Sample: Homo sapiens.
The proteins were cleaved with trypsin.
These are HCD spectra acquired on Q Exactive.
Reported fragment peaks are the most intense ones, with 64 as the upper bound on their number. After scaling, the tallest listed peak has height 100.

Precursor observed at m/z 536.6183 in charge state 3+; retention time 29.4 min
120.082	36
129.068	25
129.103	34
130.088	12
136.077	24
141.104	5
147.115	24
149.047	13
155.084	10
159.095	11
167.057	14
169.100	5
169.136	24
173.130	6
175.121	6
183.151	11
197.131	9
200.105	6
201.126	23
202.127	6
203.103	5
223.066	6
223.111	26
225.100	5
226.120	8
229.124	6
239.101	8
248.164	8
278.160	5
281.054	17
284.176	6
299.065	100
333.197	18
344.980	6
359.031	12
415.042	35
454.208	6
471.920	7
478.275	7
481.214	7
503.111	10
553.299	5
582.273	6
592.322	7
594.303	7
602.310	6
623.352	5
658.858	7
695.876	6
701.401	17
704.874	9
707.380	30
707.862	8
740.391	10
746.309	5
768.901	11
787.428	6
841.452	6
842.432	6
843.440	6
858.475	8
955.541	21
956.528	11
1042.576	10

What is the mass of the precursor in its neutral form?
1606.833 Da, i.e. (m/z − 1.00728) × 3.

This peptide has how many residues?
16 residues.

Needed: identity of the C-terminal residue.
Lysine [K].

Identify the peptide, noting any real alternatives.
AGAGATHSPPTDLVWK
How sure: firm

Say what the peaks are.
b2 (129.068), y1-H2O (129.103), y1-NH3 (130.088), y1 (147.115), imm(W) (159.095), b3 (200.105), y2 (333.197), y8++ (478.275), PPTDLV internal (623.352), y13-H2O++ (695.876), y13++ (704.874), y14++ (740.391), y15++ (768.901), y7-NH3 (841.452), y7 (858.475), y8 (955.541), y9 (1042.576)

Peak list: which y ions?
y1, y2, y7, y8, y9, y13, y14 and y15.

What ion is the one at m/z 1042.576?
The ion at m/z 1042.576 is y9, corresponding to the last 9 residues (SPPTDLVWK), charge 1+.

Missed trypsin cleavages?
No missed cleavages.

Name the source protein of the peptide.
Prelamin-A/C (LMNA, P02545), residues 500 to 515.